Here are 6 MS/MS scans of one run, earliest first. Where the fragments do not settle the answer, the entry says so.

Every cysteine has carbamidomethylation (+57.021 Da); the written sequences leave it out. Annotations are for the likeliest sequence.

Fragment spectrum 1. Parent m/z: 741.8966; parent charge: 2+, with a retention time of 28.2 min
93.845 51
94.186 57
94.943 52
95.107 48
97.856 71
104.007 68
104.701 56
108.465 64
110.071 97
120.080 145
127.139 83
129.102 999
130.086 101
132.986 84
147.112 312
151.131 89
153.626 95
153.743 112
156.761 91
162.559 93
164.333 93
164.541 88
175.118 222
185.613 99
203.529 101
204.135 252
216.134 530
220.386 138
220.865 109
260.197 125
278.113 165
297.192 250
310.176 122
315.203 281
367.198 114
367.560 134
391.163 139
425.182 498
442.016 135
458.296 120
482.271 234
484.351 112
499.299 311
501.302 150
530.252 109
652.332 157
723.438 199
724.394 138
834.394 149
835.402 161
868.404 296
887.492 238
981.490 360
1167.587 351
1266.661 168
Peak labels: y1+ +K = 147.11 | y6+ = 652.33 | y8+ +SE = 868.40 | y9+ +L = 981.49 | y11+ +SV = 1167.59 | y12+ +V = 1266.66 | b2+ +SK = 216.13 | b3+ +V = 315.20 | b5+ +SV = 501.30 | y1-H2O+ = 129.10 | y1-NH3+ = 130.09 | b3-H2O+ = 297.19
Peptide call: SKVSVLSEEAYAAK via the M+1 peak - fairly confident, 90%
Molecular formula: C65H108N16O23
Bond coverage: 6 of 13
From protein: Large ribosomal subunit protein bL27 (rpmA, A0A0H5B463)
Position in protein: 77-90

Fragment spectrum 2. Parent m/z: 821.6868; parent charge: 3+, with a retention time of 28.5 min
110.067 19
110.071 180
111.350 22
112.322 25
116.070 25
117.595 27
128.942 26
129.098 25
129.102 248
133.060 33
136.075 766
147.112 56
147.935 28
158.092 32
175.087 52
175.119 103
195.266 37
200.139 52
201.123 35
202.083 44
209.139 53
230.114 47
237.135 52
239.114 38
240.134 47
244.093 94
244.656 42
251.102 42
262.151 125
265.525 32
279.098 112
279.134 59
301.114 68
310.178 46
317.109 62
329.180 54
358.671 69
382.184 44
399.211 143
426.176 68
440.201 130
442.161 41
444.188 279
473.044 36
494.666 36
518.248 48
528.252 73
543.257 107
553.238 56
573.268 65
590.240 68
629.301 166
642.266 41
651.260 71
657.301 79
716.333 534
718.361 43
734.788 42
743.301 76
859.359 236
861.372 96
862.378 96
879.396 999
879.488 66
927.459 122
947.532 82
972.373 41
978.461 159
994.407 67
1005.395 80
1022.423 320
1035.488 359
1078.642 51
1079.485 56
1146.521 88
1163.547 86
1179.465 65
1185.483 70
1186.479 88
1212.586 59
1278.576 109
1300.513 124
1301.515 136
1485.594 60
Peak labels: y1+ +R = 175.12 | y2+ +S = 262.15 | y3+ +H = 399.21 | y4+ +E = 528.25 | y5+ +T = 629.30 | y6+ +S = 716.33 | y6++ = 358.67 | y7+ +Y = 879.40 | y7++ = 440.20 | y8+ +V = 978.46 | y9+ +G = 1035.49 | y9++ = 518.25 | y10+ +Q = 1163.55 | y11+ +D = 1278.58 | b3+ +YE(+14.02)H = 444.19 | b4+ +V = 543.26 | b5+ +N = 657.30 | b7+ +SD = 859.36 | b8+ +Y = 1022.42 | b9+ +Y = 1185.48 | b10+ +D = 1300.51 | b12+ +QG = 1485.59 | b12++ = 743.30 | y1-NH3+ = 158.09 | y3-NH3+ = 382.18 | y7-NH3+ = 862.38 | y10-NH3+ = 1146.52 | y10-H2O++ = 573.27 | b3-H2O+ = 426.18 | b8-NH3+ = 1005.40 | b12-NH3++ = 734.79 | a2+ = 279.13 | internal-NS = 202.08 | internal-HV-CO = 209.14 | internal-HV = 237.14 | internal-DQ = 244.09 | internal-YS = 251.10 | internal-DY = 279.10 | internal-DQG = 301.11 | internal-NSD = 317.11 | internal-DYY = 442.16 | imm H = 110.07 | imm Y = 136.08 | b9+ M+1 = 1186.48 | b10+ M+1 = 1301.52
Peptide call: YE(+14.02)HVNSDYYDQGVYSTEHSR - fairly confident, 85%
Molecular formula: C107H147N29O39
Bond coverage: 16 of 19

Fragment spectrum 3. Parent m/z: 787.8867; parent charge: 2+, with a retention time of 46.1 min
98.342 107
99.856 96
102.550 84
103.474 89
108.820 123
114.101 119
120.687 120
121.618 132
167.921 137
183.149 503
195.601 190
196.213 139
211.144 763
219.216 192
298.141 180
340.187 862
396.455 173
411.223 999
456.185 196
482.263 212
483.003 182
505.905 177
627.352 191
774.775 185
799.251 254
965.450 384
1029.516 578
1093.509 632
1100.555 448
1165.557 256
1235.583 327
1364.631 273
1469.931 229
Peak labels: y8+ = 965.45 | y10+ +GA = 1093.51 | y12+ +AA = 1235.58 | y13+ +E = 1364.63 | b2+ +(+26.02)-IA = 211.14 | b3+ +E = 340.19 | b4+ +A = 411.22 | b5+ +A = 482.26 | y10-CH4SO+ = 1029.52 | y11-CH4SO+ = 1100.56 | a2+ = 183.15
Peptide call: (+26.02)-IAEAAGACAVM(+15.99)ALER - tentative, 40%

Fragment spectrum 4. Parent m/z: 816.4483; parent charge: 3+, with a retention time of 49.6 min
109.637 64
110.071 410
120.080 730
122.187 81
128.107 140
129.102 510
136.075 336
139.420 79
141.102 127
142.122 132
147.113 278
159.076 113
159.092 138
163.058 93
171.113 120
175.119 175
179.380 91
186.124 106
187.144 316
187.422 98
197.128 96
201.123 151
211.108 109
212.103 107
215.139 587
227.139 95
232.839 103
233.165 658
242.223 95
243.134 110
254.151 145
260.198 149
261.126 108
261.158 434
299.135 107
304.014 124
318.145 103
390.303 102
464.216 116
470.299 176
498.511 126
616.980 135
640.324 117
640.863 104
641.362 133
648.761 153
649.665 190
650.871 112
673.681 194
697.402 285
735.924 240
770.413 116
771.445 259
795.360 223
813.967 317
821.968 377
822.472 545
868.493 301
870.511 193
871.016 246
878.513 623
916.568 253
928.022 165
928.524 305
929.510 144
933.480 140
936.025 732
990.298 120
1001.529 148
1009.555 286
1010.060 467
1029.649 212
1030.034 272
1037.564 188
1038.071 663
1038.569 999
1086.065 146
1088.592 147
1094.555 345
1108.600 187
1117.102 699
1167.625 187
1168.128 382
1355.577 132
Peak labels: y1+ +R = 175.12 | y9+ = 1088.59 | y11++ +IV = 650.87 | y13++ +GI = 735.92 | y14++ +A = 771.45 | y15++ +T = 821.97 | y16++ +L = 878.51 | y17++ +D = 936.03 | y18++ +F = 1009.56 | y19++ +G = 1038.07 | y21++ +GT = 1117.10 | y22++ +T = 1167.63 | b2+ +IT = 215.14 | y21-NH3++ = 1108.60 | b2-H2O+ = 197.13 | b3-H2O+ = 254.15 | a2+ = 187.14 | imm F = 120.08 | y15++ M+1 = 822.47 | y18++ M+1 = 1010.06 | y19++ M+1 = 1038.57 | y22++ M+1 = 1168.13
Peptide call: ITGTGFDLTAGIIVRPALESP(+15.99)FR - doubtful, 30%; or ITGTGFDLTAGIIVRP(+15.99)ALESPFR - doubtful, 30%

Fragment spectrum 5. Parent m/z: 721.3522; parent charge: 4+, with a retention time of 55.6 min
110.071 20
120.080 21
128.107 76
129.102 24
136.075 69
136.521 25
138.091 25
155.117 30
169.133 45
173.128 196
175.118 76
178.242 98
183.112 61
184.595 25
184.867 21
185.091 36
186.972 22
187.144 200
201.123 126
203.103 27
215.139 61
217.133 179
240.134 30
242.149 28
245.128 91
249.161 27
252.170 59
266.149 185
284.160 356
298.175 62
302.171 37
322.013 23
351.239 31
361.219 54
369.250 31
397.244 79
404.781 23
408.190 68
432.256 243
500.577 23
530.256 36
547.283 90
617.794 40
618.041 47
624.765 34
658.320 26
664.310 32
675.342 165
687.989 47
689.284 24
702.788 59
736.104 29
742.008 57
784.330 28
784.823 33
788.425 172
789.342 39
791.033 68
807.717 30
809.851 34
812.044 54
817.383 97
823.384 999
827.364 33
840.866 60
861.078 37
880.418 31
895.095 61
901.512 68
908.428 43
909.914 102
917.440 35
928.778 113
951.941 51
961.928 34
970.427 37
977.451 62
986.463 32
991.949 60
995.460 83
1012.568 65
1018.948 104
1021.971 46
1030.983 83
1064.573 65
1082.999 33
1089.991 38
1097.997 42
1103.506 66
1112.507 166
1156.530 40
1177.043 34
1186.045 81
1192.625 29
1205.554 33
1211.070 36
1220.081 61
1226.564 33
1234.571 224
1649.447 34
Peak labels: y1+ +R = 175.12 | y3+ +SV = 361.22 | y4+ +A = 432.26 | y5+ +D = 547.28 | y6+ +Q = 675.34 | y7+ +I = 788.43 | y8+ +I = 901.51 | y9+ +Y = 1064.57 | y10+ +Q = 1192.63 | y15++ = 908.43 | y16++ +S = 951.94 | y17++ +S = 995.46 | y18++ +A = 1030.98 | y19++ +Y = 1112.51 | y20++ +F = 1186.05 | y21++ +P = 1234.57 | b2+ +VT = 201.12 | b3+ +T = 302.17 | y5-NH3+ = 530.26 | y6-NH3+ = 658.32 | y17-H2O++ = 986.46 | y18-H2O++ = 1021.97 | y19-H2O++ = 1103.51 | y20-H2O++ = 1177.04 | b2-H2O+ = 183.11 | b3-H2O+ = 284.16 | b4-H2O+ = 397.24 | a2+ = 173.13 | internal-PFY = 408.19 | imm F = 120.08 | imm Y = 136.08
Peptide call: VTTIPFYASSSEQQIQYIIQDASVR and a calcium ion in place of two protons (+37.947 Da), position not fixed by the fragments - fairly confident, 90%

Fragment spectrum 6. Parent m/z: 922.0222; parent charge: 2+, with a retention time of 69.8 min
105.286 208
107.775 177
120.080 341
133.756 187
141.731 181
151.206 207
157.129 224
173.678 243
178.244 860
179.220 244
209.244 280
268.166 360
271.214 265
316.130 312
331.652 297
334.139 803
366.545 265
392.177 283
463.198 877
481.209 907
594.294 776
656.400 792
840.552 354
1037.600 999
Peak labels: y6+ = 656.40 | y10+ = 1037.60 | b3+ +(+42.01)-FGS = 334.14 | b4+ +F = 481.21 | b5+ +I = 594.29 | b3-H2O+ = 316.13 | b4-H2O+ = 463.20 | internal-LPG = 268.17 | imm F = 120.08
Peptide call: (+42.01)-FGSFIVLPGINPGLLEK - tentative, 40%

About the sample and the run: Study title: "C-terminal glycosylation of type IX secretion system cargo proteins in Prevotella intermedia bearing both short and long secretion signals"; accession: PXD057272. Derived from Prevotella intermedia ATCC 25611 = DSM 20706. The study characterises C-terminal glycosylation and signal cleavage of type IX secretion system cargo proteins in Prevotella intermedia, which carry short or long C-terminal signal domains. Membrane and outer membrane vesicle fractions were partially deglycosylated, separated by SDS-PAGE into gel segments and analysed by LC-MS/MS; culture fluid proteins below 10 kDa were analysed to locate cleavage sites. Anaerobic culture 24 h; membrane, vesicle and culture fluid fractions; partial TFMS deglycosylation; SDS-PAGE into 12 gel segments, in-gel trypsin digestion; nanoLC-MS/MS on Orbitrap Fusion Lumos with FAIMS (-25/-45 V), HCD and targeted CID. Conditions of this sample: strain: ATCC 25611; medium: brain-heart infusion and tryptic soy broth with hemin, vitamin K and cysteine; time: 24 h growth. The digest was prepared with trypsin. Instrument of acquisition: Orbitrap Fusion Lumos.